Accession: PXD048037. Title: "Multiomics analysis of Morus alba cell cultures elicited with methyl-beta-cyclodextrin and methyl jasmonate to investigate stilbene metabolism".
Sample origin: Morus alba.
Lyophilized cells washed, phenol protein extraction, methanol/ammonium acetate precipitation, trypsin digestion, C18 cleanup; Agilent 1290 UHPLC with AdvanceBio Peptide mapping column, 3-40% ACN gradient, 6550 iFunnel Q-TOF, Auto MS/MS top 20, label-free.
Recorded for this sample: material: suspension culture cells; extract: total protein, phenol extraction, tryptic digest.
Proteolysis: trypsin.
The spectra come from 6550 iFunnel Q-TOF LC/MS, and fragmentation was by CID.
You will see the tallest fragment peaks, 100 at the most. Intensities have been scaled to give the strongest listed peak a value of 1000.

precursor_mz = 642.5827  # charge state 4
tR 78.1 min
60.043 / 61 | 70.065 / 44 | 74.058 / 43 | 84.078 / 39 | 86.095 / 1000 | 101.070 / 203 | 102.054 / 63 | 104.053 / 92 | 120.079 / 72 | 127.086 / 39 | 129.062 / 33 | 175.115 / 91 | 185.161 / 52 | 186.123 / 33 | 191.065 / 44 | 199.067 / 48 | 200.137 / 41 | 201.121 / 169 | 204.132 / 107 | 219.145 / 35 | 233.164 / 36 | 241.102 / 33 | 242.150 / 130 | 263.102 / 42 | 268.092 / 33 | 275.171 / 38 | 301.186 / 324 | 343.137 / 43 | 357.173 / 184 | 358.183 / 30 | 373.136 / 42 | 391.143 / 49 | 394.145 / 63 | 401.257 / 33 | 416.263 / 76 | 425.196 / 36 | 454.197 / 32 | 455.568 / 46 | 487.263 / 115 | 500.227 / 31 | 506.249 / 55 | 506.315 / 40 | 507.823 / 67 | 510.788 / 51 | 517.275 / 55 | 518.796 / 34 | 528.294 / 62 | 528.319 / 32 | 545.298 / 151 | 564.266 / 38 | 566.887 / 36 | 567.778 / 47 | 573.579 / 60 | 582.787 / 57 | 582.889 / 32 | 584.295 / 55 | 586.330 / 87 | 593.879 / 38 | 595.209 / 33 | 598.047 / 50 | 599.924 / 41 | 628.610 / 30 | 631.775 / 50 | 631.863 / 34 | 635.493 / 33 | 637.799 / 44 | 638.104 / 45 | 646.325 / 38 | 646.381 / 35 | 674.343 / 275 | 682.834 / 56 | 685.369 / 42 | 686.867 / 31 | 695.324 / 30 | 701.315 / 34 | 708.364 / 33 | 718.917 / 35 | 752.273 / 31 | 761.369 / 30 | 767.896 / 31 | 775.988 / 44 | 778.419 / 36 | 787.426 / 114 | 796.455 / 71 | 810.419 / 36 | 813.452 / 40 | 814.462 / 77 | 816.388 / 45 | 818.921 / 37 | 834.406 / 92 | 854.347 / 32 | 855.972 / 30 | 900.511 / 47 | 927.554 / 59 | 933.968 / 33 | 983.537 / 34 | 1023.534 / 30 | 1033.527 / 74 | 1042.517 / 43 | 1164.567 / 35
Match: IQVEHPVTEMISSTDLIEEQIR (90%)
Modified residues: none
Elemental formula: C110H183N29O39S
Cleavages seen: 9 of 21
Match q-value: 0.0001
Protein match: Biotin carboxylase (L484_008219, W9RVM8)
Neutral mass: 2566.302 Da
Peak labels:
mz,ion
416.263,y3
545.298,y4
674.343,y5
787.426,y6
900.511,y7
767.896,y13++
242.150,b2
1033.527,b9
517.275,b9++
1164.567,b10
582.787,b10++
682.834,b12++
834.406,b15++
391.143,int(SSTD)
70.065,P immonium
86.095,L/I immonium
101.070,Q immonium
102.054,E immonium
104.053,M immonium
Probable second peptide in the scan: DLQINLVWPGK, charge 2, m/z 641.86; its peaks: y2 204.132, y3 301.186, b3 357.173, y4 487.263, y5 586.330, b7 796.455